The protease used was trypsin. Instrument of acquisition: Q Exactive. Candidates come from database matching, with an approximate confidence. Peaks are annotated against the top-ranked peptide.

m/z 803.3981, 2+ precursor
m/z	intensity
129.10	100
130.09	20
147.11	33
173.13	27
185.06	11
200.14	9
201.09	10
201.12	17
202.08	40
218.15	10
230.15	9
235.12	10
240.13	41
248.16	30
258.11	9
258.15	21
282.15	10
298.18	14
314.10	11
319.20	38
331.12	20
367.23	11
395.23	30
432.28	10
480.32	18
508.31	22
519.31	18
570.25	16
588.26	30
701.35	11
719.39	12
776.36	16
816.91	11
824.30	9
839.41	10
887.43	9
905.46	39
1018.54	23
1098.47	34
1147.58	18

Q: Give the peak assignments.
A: 147.11: y1, 248.16: y2, 319.20: y3, 432.28: y4, 519.31: y5, 719.39: y7, 905.46: y9, 1018.54: y10, 1147.58: y11, 202.08: b2, 331.12: b3, 588.26: b5, 701.35: b6, 129.10: y1-H2O, 130.09: y1-NH3, 230.15: y2-H2O, 185.06: b2-NH3, 314.10: b3-NH3, 570.25: b5-H2O, 173.13: internal SI-CO, 201.09: internal EA, 201.12: internal SI, 240.13: internal EK-H2O, 258.11: internal GEA, 258.15: internal EK

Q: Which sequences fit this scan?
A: SNEKELGEAESIATK (confident, 99%)

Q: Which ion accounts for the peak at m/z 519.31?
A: m/z 519.31 = y5; the last 5 residues (SIATK), charge 1+.